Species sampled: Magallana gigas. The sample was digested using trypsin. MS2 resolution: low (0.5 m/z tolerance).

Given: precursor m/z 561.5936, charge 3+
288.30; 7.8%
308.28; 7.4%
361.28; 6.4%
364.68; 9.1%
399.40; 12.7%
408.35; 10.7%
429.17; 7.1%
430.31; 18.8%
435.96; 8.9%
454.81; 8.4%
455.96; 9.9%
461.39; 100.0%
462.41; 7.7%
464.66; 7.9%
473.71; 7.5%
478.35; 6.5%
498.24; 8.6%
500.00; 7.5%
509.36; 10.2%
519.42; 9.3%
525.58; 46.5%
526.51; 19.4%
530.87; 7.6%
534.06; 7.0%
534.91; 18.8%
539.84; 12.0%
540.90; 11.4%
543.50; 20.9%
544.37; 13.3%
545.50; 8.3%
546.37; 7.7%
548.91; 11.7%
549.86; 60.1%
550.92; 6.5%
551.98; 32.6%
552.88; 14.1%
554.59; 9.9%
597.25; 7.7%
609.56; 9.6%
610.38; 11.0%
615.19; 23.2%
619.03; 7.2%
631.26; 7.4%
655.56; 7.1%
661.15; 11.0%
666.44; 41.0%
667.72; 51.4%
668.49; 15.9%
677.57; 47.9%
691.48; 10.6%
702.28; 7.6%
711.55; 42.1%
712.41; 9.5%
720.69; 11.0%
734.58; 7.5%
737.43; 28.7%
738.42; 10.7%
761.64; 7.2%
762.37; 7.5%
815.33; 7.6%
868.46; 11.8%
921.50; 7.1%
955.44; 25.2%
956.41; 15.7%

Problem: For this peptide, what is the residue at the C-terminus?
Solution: K, lysine.

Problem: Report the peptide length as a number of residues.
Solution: 14 amino acid residues.

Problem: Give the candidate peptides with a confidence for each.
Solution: C[Carbamidomethyl]TTDHISMAGYWLK
Chance of being right: 99%

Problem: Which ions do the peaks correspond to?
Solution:
mz,ion
308.28,b5++
364.68,b6++
399.40,b7-H2O++
408.35,b7++
464.66,b8-H2O++
473.71,b8++
509.36,b9++
534.91,y9++
597.25,b5-H2O
610.38,b11-H2O++
615.19,b5
661.15,y11++
666.44,y5
711.55,y12++
737.43,y6
738.42,y6 iso1
815.33,b7
868.46,y7
955.44,y8
956.41,y8 iso1

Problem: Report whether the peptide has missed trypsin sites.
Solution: Zero missed sites.

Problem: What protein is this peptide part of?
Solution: Aconitate hydratase, mitochondrial (CGI_10020381, K1QMY1), residues 593 to 606; number of other genes with the same peptide: 5.